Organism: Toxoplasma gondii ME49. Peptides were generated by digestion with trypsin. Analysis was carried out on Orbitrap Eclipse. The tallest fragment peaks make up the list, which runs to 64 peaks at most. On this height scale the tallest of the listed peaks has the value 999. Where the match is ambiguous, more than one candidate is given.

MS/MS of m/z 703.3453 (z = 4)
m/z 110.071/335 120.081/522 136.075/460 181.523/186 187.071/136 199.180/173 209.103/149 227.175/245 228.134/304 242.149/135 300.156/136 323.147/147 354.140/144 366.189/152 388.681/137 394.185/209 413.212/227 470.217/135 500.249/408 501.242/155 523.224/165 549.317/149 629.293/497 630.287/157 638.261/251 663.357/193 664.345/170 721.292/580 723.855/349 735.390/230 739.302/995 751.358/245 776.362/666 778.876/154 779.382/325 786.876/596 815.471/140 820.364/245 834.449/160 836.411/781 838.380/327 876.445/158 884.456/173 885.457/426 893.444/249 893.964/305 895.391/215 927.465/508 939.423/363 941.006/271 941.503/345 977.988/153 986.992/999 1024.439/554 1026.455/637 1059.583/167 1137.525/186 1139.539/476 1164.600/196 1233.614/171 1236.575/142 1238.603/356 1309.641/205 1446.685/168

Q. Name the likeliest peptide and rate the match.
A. GGAHAEDTVGELVQHAVLSYFESHEK
Reliability: 90%

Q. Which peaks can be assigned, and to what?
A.
110.071	imm H
120.081	imm F
136.075	imm Y
187.071	GE internal
209.103	AH internal
228.134	VQ internal
300.156	GEL internal
323.147	b_4
354.140	ESH internal
366.189	a_5
388.681	y_6^2+
394.185	b_5
413.212	y_3
470.217	y_7^2+
500.249	y_4
501.242	b_15^3+
523.224	b_6
629.293	y_5
638.261	b_7
721.292	b_8-18
723.855	y_12^2+
739.302	b_8
751.358	b_15^2+
776.362	y_6
778.876	y_13-18^2+
779.382	y_13-17^2+
786.876	b_16^2+
820.364	b_9-18
836.411	b_17^2+
838.380	b_9
885.457	y_15-17^2+
893.964	y_15^2+
895.391	b_10
927.465	b_19-18^2+
939.423	y_7
977.988	y_17-18^2+
986.992	y_17^2+
1024.439	b_11
1026.455	y_8
1137.525	b_12
1139.539	y_9
1236.575	b_13
1238.603	y_10
1309.641	y_11
1446.685	y_12